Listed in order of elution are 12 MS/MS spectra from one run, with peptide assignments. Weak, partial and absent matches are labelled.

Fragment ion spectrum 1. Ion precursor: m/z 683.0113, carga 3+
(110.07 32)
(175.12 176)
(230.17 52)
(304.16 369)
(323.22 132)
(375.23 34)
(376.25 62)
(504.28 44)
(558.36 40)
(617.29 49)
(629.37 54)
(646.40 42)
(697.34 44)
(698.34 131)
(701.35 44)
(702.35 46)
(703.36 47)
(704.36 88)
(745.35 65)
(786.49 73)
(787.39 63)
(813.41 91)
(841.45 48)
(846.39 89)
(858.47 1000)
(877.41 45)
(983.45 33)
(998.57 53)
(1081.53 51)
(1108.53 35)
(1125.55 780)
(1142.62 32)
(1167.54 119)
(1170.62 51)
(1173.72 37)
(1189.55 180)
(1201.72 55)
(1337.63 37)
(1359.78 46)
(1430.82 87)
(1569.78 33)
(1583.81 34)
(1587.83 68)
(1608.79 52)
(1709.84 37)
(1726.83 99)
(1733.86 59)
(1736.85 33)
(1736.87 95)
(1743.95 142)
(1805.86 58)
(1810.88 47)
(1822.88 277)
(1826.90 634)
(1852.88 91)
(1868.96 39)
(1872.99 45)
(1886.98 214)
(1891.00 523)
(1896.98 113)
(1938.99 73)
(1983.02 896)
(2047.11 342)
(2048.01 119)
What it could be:
#1 [TMTpro]-ANRPDPNTPM[Oxidation]EETVR (98%)
Precursor mass error: -0.2 ppm; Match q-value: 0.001; Protein: Voltage-gated potassium channel subunit beta-2 (Kcnab2, P62483); Location: 157-171; Organism: Rattus norvegicus; Observed mass: 2046.012 Da
Peaks accounted for:
- y(1), 175.12
- y(3), 375.23
- y(4), 504.28
- y(7), 877.41
- y(10), 1189.55
- b(1), 376.25
- b(3), 646.40
- b(5), 858.47
- b(8), 1170.62
- y(7)-CH4SO, 813.41
- y(10)-CH4SO, 1125.55
- y(12)-CH4SO, 1337.63
- b(3)-NH3, 629.37
- b(5)-NH3, 841.45
- b(12)-CH4SO, 1608.79
- b(13)-CH4SO, 1709.84
- a(8), 1142.62

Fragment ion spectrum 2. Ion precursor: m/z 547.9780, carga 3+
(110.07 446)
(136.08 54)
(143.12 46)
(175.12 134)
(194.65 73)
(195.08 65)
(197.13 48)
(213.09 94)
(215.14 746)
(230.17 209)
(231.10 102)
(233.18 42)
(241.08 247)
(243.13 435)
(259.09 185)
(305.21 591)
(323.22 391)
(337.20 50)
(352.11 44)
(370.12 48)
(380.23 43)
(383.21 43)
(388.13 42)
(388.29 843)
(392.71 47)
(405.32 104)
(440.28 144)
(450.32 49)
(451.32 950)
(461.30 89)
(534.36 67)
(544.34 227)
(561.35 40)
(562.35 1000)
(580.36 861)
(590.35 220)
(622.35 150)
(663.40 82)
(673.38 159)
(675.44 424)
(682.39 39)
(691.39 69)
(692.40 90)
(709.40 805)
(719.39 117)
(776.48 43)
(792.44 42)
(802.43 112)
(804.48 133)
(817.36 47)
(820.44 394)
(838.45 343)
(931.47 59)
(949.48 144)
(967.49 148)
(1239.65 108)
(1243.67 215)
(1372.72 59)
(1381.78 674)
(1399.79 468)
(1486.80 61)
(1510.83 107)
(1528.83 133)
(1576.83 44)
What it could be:
#1 IEK[TMTpro]EEEEK[TMTpro] (99%)
Precursor mass error: +0.2 ppm; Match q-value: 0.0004; Protein: Golgi resident protein GCP60 (Acbd3, Q7TNY6); Location: 178-185; Organism: Rattus norvegicus; Observed mass: 1640.912 Da
Peaks accounted for:
- y(1), 451.32
- y(2), 580.36
- y(3), 709.40
- y(4), 838.45
- y(5), 967.49
- y(6), 1399.79
- y(7), 1528.83
- b(2), 243.13
- b(3), 675.44
- b(4), 804.48
- y(2)-H2O, 562.35
- y(3)-H2O, 691.39
- y(4)-H2O, 820.44
- y(5)-H2O, 949.48
- y(6)-H2O, 1381.78
- y(7)-H2O, 1510.83
- a(2), 215.14
- a(4), 776.48
- int(EE-CO), 231.10
- int(EE-H2O), 241.08
- int(EE), 259.09
- int(EEE-H2O), 370.12
- int(EEE), 388.13
- cleaved tag, 305.21

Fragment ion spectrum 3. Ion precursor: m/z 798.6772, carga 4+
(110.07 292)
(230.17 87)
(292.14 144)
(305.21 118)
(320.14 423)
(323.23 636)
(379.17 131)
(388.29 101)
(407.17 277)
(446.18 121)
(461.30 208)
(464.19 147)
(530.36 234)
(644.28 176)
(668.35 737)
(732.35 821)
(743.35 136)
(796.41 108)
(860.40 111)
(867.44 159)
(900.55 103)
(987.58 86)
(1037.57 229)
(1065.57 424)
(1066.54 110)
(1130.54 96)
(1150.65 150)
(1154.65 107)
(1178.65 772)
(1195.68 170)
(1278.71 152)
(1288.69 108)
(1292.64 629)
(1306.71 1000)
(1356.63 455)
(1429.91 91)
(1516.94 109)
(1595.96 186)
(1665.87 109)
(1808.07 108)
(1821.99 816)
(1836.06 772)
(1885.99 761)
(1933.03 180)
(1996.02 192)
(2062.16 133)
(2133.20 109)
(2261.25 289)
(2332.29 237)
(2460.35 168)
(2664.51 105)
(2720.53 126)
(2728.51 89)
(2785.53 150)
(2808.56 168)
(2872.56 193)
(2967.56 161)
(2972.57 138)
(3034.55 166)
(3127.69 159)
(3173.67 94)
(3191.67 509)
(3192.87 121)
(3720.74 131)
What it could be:
#1 [TMTpro]-QAHSGPTVLQ[Ammonia-loss]PK[TMTpro]PEAQAQPQM[Oxidation]QGR (25%)
#2 [TMTpro]-Q[Ammonia-loss]AHSGPTVLQPK[TMTpro]PEAQAQPQM[Oxidation]QGR (15%)
Observed mass: 3190.680 Da
Peaks accounted for for the first candidate:
- y(6), 732.35
- y(7), 860.40
- y(10), 1130.54
- y(12), 1356.63
- y(14), 1885.99
- b(9), 1195.68
- b(10), 1306.71
- b(12), 1836.06
- b(14), 2062.16
- b(15), 2133.20
- b(16), 2261.25
- b(17), 2332.29
- b(18), 2460.35
- y(6)-CH4SO, 668.35
- y(7)-CH4SO, 796.41
- y(8)-CH4SO, 867.44
- y(10)-CH4SO, 1066.54
- y(12)-CH4SO, 1292.64
- y(14)-CH4SO, 1821.99
- y(15)-CH4SO, 1933.03
- b(8)-NH3, 1065.57
- b(9)-NH3, 1178.65
- b(10)-H2O, 1288.69
- a(10), 1278.71
- a(12), 1808.07
- prec, 3191.67
- int(HSGP), 379.17
- int(PK[TMTpro]), 530.36
- imm. H, 110.07
- cleaved tag, 305.21

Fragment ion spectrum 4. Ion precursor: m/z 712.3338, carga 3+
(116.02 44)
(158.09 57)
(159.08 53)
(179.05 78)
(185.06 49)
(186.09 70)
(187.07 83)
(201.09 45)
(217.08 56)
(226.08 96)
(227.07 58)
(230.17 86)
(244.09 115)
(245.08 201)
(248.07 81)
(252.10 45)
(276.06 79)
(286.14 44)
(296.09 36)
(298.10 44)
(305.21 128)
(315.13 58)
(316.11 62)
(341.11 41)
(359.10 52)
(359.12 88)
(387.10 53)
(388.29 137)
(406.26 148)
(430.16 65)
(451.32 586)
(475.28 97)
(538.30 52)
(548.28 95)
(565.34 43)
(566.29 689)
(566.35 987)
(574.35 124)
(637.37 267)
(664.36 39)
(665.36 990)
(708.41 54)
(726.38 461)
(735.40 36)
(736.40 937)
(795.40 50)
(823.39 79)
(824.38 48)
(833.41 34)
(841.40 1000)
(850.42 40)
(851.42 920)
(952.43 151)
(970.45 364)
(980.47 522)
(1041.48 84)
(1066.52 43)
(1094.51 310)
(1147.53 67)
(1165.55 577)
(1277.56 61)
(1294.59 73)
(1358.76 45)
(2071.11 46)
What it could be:
#1 [TMTpro]-TC[Carbamidomethyl]VADENAEN[Deamidated]C[Carbamidomethyl]DK[TMTpro] (99%)
Precursor mass error: -0.4 ppm; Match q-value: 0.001; Protein: Albumin (Alb, P02770); Location: 76-88; Organism: Rattus norvegicus; Observed mass: 2133.980 Da
Peaks accounted for:
- y(1), 451.32
- y(2), 566.35
- y(3), 726.38
- y(4), 841.40
- y(5), 970.45
- y(6), 1041.48
- b(1), 406.26
- b(2), 566.29
- b(3), 665.36
- b(4), 736.40
- b(5), 851.42
- b(6), 980.47
- b(7), 1094.51
- b(8), 1165.55
- b(9), 1294.59
- y(4)-H2O, 823.39
- y(4)-NH3, 824.38
- y(5)-H2O, 952.43
- b(2)-H2O, 548.28
- b(5)-H2O, 833.41
- b(8)-H2O, 1147.53
- b(9)-NH3, 1277.56
- a(2), 538.30
- a(3), 637.37
- a(4), 708.41
- a(7), 1066.52
- int(NA-CO), 158.09
- int(AD-CO), 159.08
- int(NA), 186.09
- int(AD), 187.07
- int(AE), 201.09
- int(DE-CO), 217.08
- int(EN-H2O), 226.08
- int(DE-H2O), 227.07
- int(EN), 244.09
- int(DE), 245.08
- int(N[Deamidated]C[Carbamidomethyl]-CO), 248.07
- int(N[Deamidated]C[Carbamidomethyl]), 276.06
- int(VAD), 286.14
- int(ADE-H2O), 298.10
- int(ENA), 315.13
- int(ADE), 316.11
- int(DEN-H2O), 341.11
- int(DEN), 359.12
- int(ADEN), 430.16
- cleaved tag, 305.21

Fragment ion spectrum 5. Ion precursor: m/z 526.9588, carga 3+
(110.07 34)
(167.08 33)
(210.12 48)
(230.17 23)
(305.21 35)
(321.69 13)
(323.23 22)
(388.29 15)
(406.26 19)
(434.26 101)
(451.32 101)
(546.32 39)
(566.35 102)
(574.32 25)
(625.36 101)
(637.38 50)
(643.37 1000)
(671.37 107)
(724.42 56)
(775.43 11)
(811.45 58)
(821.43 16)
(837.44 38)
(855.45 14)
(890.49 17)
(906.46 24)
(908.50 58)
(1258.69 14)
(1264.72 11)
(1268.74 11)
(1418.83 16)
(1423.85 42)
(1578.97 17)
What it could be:
#1 [TMTpro]-EAS[Dehydrated]PPSSADK[TMTpro] (80%)
Observed mass: 1577.855 Da
Peaks accounted for:
- y(1), 451.32
- y(2), 566.35
- y(3), 637.38
- y(4), 724.42
- y(5), 811.45
- y(6), 908.50
- b(1), 434.26
- b(3), 574.32
- b(4), 671.37
- b(6), 855.45
- y(6)-H2O, 890.49
- b(6)-H2O, 837.44
- a(1), 406.26
- a(3), 546.32
- a(4), 643.37
- cleaved tag, 305.21

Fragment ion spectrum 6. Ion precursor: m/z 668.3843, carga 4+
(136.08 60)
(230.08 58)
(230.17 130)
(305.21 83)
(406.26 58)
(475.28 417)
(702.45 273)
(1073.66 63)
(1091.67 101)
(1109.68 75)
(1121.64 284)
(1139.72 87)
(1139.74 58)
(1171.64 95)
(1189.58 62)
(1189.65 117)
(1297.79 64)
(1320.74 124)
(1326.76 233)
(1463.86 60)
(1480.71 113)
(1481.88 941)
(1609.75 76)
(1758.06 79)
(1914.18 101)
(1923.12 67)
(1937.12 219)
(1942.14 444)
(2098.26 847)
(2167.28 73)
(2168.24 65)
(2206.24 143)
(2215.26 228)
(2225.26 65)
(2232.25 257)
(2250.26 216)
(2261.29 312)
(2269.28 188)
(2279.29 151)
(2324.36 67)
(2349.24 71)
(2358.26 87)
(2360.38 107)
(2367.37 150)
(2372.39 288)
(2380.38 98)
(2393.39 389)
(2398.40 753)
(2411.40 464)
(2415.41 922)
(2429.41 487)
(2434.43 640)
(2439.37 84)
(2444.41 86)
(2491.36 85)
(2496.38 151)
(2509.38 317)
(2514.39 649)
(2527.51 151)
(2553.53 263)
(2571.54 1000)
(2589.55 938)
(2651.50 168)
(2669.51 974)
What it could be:
#1 [TMTpro]-TS[Phospho]PSK[TMTpro]PSSAPALRPGPK[TMTpro] (90%)
Precursor mass error: -0.2 ppm; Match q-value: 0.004; Protein: Microtubule-associated protein 4 (Map4, Q5M7W5); Location: 760-776; Organism: Rattus norvegicus; Observed mass: 2669.508 Da
Peaks accounted for:
- y(4), 702.45
- y(8), 1139.72
- y(10), 1297.79
- y(12), 1481.88
- y(13), 1914.18
- y(15), 2098.26
- b(1), 406.26
- b(5), 1189.65
- y(12)-H2O, 1463.86
- y(16)-H3PO4, 2167.28
- b(2)-H3PO4, 475.28
- b(5)-H3PO4, 1091.67
- b(5)-H2O, 1171.64
- cleaved tag, 305.21

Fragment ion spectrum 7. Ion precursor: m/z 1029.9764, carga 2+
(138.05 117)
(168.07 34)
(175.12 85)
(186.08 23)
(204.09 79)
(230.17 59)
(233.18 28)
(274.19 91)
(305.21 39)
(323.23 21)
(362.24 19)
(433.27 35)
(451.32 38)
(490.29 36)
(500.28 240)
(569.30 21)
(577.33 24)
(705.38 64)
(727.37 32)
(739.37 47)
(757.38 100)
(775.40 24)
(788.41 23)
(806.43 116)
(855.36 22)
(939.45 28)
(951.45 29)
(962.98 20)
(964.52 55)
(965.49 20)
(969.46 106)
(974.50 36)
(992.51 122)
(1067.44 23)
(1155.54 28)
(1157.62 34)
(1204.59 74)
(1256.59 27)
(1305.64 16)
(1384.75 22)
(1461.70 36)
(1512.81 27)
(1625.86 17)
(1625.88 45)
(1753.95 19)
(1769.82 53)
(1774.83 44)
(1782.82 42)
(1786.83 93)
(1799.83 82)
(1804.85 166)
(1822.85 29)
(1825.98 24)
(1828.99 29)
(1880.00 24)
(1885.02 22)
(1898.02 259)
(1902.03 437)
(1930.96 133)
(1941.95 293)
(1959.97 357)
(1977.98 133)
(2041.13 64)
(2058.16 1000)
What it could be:
#1 [TMTpro]-GQSQTWPDTSS[Phospho]PEVR (95%)
Precursor mass error: +0.1 ppm; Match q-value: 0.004; Protein: Serine/arginine repetitive matrix 2 (Srrm2, A0A8I6A2Y2); Location: 1030-1044; Organism: Rattus norvegicus; Observed mass: 2057.938 Da
Peaks accounted for:
- y(1), 175.12
- y(2), 274.19
- y(4), 500.28
- y(7), 855.36
- y(9), 1067.44
- b(1), 362.24
- b(2), 490.29
- b(3), 577.33
- b(4), 705.38
- b(5), 806.43
- b(6), 992.51
- b(8), 1204.59
- b(9), 1305.64
- y(5)-H3PO4, 569.30
- y(7)-H3PO4, 757.38
- y(9)-H3PO4, 969.46
- y(10)-H3PO4, 1155.54
- y(11)-H3PO4, 1256.59
- b(5)-H2O, 788.41
- b(6)-H2O, 974.50
- b(11)-H3PO4, 1461.70
- a(6), 964.52
- cleaved tag, 305.21

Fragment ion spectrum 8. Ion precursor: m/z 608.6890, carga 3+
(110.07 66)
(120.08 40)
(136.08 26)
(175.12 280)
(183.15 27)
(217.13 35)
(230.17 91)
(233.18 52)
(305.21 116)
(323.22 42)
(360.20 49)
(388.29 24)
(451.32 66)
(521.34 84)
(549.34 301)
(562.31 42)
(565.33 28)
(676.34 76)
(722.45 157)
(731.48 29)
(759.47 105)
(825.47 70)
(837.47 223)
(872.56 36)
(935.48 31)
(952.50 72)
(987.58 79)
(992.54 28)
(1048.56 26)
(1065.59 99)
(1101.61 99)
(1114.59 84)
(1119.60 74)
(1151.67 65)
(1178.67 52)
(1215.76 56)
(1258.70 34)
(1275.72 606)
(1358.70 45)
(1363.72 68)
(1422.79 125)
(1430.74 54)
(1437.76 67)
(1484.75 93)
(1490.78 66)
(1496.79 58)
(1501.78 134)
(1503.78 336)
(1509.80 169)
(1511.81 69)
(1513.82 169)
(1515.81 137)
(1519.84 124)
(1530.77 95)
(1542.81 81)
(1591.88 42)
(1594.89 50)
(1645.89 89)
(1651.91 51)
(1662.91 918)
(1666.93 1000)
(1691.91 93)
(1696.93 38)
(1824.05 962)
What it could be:
#1 [TMTpro]-PFPIIDDK[TMTpro]DR (99%)
Precursor mass error: +0.7 ppm; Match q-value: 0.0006; Protein: Peroxiredoxin-6 (Prdx6, O35244); Location: 99-108; Organism: Rattus norvegicus; Observed mass: 1823.045 Da
Peaks accounted for:
- y(1), 175.12
- y(3), 722.45
- y(4), 837.47
- y(5), 952.50
- y(6), 1065.59
- y(7), 1178.67
- y(8), 1275.72
- y(9), 1422.79
- b(2), 549.34
- b(4), 759.47
- b(5), 872.56
- b(6), 987.58
- b(9)^2, 825.47
- y(5)-NH3, 935.48
- y(6)-NH3, 1048.56
- y(8)-NH3, 1258.70
- a(2), 521.34
- a(4), 731.48
- prec, 1824.05
- imm. F, 120.08
- cleaved tag, 305.21

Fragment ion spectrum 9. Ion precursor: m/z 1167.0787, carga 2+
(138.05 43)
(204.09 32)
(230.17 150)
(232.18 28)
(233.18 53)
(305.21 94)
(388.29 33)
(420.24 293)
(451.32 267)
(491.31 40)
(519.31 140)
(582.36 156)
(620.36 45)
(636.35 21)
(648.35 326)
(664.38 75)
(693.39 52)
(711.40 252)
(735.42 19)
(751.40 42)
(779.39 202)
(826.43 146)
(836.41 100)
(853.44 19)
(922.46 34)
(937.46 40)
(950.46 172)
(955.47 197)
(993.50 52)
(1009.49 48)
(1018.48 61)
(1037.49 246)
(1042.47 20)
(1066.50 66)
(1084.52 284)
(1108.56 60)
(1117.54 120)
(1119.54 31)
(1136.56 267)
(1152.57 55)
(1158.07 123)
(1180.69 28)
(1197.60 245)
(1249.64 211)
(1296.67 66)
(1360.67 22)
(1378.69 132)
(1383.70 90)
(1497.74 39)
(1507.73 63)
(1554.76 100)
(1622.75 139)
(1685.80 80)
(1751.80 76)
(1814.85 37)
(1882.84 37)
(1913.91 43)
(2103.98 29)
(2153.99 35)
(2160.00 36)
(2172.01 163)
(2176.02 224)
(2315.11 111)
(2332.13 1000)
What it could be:
#1 [TMTpro]-DVEMGNSVIEEN[Deamidated]EMK[TMTpro] (99%)
Precursor mass error: +0.2 ppm; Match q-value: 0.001; Protein: Excitatory amino acid transporter 1 (Slc1a3, P24942); Location: 506-520; Organism: Rattus norvegicus; Observed mass: 2332.143 Da
Peaks accounted for:
- y(1), 451.32
- y(2), 582.36
- y(3), 711.40
- y(4), 826.43
- y(5), 955.47
- y(6), 1084.52
- y(7), 1197.60
- y(8), 1296.67
- y(9), 1383.70
- y(10), 1497.74
- y(11), 1554.76
- y(12), 1685.80
- y(13), 1814.85
- y(14), 1913.91
- b(1), 420.24
- b(2), 519.31
- b(3), 648.35
- b(4), 779.39
- b(5), 836.41
- b(6), 950.46
- b(7), 1037.49
- b(8), 1136.56
- b(9), 1249.64
- b(10), 1378.69
- b(11), 1507.73
- b(12), 1622.75
- b(13), 1751.80
- b(14), 1882.84
- y(3)-H2O, 693.39
- y(5)-H2O, 937.46
- y(6)-H2O, 1066.50
- b(8)-NH3, 1119.54
- b(10)-H2O, 1360.67
- a(2), 491.31
- a(3), 620.36
- a(4), 751.40
- a(6), 922.46
- a(7), 1009.49
- a(8), 1108.56
- prec-H2O^2, 1158.07
- cleaved tag, 305.21

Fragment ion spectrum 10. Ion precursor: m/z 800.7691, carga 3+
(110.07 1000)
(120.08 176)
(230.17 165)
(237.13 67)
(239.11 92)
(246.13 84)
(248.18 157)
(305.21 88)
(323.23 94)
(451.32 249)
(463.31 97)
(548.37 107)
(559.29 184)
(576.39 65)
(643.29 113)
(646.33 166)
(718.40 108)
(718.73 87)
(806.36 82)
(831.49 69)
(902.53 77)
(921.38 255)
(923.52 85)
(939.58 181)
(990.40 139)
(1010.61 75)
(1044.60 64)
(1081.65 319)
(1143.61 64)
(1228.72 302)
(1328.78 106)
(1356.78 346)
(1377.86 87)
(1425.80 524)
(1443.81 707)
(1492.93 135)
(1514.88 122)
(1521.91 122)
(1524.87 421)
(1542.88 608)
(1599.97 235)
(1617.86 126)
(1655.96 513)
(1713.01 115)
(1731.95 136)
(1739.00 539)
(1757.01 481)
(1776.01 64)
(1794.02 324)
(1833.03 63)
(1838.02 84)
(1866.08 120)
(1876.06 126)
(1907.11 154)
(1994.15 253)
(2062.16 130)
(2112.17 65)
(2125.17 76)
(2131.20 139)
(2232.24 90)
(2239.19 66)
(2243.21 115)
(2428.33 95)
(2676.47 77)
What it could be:
#1 [TMTpro]-SK[TMTpro]DAAFQSVLTHVC[Carbamidomethyl]LD isolated at M+1 (99%)
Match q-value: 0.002; Protein: Outer mitochondrial transmembrane helix translocase (Atad1, Q505J9); Location: 346-361; Organism: Rattus norvegicus; Observed mass: 2399.285 Da (M+1 peak)
Peaks accounted for:
- y(5), 643.29
- b(3), 939.58
- b(4), 1010.61
- b(5), 1081.65
- b(6), 1228.72
- b(7), 1356.78
- b(8), 1443.81
- b(9), 1542.88
- b(10), 1655.96
- b(11), 1757.01
- b(8)-H2O, 1425.80
- b(9)-H2O, 1524.87
- b(11)-H2O, 1739.00
- b(12)-H2O, 1876.06
- a(7), 1328.78
- a(9), 1514.88
- int(HV), 237.13
- int(TH), 239.11
- imm. H, 110.07
- imm. F, 120.08
- cleaved tag, 305.21

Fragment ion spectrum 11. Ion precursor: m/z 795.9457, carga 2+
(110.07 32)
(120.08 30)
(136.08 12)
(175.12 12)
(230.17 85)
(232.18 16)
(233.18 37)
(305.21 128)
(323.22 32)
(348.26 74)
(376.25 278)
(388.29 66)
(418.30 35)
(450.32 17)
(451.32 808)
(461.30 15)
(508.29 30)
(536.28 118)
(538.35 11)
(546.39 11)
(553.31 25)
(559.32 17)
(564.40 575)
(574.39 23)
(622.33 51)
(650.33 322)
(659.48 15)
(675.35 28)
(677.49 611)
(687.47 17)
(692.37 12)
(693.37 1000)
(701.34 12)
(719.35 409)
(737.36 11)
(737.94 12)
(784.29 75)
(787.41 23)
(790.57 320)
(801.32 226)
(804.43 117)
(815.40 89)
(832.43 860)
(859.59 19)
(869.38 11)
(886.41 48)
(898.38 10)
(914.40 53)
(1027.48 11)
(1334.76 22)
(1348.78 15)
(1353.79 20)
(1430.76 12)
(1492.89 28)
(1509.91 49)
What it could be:
#1 [TMTpro]-AC[Carbamidomethyl]NC[Trioxidation]LLLK[TMTpro] (90%)
Precursor mass error: +0.1 ppm; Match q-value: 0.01; Observed mass: 1589.877 Da
Peaks accounted for:
- y(1), 451.32
- y(2), 564.40
- y(3), 677.49
- y(4), 790.57
- b(1), 376.25
- b(2), 536.28
- b(3), 650.33
- b(4), 801.32
- b(5), 914.40
- b(6), 1027.48
- y(2)-H2O, 546.39
- y(3)-H2O, 659.48
- b(4)-NH3, 784.29
- a(1), 348.26
- a(2), 508.29
- a(3), 622.33
- a(5), 886.41
- cleaved tag, 305.21

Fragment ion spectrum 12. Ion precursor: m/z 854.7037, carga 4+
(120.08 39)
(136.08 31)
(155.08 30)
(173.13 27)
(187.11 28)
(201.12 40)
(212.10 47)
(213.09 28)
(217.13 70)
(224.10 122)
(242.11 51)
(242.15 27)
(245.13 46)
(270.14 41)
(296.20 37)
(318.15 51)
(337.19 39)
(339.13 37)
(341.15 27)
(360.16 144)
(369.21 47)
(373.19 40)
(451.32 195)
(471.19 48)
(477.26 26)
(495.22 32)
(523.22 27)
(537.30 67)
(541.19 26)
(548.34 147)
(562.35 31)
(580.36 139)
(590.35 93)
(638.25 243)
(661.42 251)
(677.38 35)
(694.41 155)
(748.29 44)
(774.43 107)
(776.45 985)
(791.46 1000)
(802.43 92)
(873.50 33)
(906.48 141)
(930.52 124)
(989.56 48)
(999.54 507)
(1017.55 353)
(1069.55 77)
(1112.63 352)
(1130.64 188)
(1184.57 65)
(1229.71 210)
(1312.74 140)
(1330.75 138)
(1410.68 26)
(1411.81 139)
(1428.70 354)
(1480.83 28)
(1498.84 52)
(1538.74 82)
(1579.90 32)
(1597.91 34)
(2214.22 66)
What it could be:
#1 [TMTpro]-SGVIDPGSIVTVSVMLQPFDYDPNEK[TMTpro] (99%)
Precursor mass error: -0.6 ppm; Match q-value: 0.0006; Protein: Vesicle-associated membrane protein-associated protein A (Vapa, Q9Z270); Location: 65-90; Organism: Rattus norvegicus; Observed mass: 3414.786 Da
Peaks accounted for:
- y(1), 451.32
- y(2), 580.36
- y(3), 694.41
- y(4), 791.46
- y(5), 906.48
- y(6), 1069.55
- y(7), 1184.57
- y(9), 1428.70
- b(3), 548.34
- b(4), 661.42
- b(5), 776.45
- b(6), 873.50
- b(7), 930.52
- b(8), 1017.55
- b(9), 1130.64
- b(10), 1229.71
- b(11), 1330.75
- y(2)-H2O, 562.35
- y(3)-NH3, 677.38
- y(4)-NH3, 774.43
- y(9)-H2O, 1410.68
- y(10)-H2O, 1538.74
- b(8)-H2O, 999.54
- b(9)-H2O, 1112.63
- b(11)-H2O, 1312.74
- b(12)-H2O, 1411.81
- b(13)-H2O, 1498.84
- b(14)-H2O, 1597.91
- b(19)-H2O, 2214.22
- a(8), 989.56
- int(PG), 155.08
- int(SI-CO), 173.13
- int(VS), 187.11
- int(SI), 201.12
- int(PN), 212.10
- int(DP), 213.09
- int(PF-CO), 217.13
- int(PGS-H2O), 224.10
- int(PGS), 242.11
- int(LQ), 242.15
- int(PF), 245.13
- int(SVM), 318.15
- int(PNE), 341.15
- int(PFD), 360.16
- int(MLQ), 373.19
- int(PFDY), 523.22
- int(FDYD), 541.19
- int(PFDYD), 638.25
- imm. F, 120.08
- imm. Y, 136.08

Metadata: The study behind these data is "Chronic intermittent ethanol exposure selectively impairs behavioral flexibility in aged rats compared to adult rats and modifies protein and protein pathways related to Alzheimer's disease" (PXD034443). The sample material stems from Rattus norvegicus. The sample: material: hippocampus; time: young adult (8 weeks old at start); tmt mix: ethanol gavage and water gavage rats; fraction: 8. Digested with trypsin. The instrument in this experiment was Q Exactive HF.